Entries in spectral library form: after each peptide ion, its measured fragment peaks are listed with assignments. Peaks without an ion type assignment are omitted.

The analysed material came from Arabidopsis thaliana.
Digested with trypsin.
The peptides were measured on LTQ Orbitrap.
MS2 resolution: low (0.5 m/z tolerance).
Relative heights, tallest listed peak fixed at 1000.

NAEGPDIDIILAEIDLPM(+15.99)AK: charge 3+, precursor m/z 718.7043
462.4=1000 <y4>|463.2=170 <y4 iso1>|575.2=304 <y5>|697.3=62 <b7>|733.1=126 <b14++>|790.6=349 <b15++>|803.3=132 <y7>|846.9=373 <b16++>
892.1=94 <y16++>|908.5=68 <b9-NH3>|911.9=90 <y17-NH3++ or y17-H2O++>|920.9=149 <y17++>|925.5=66 <b9>|932.5=65 <y8>|985.0=304 <y18++>|1004.9=387 <b19++>
1038.4=97 <b10>|1351.6=162 <b13>|1579.7=146 <b15>
Certainty: confident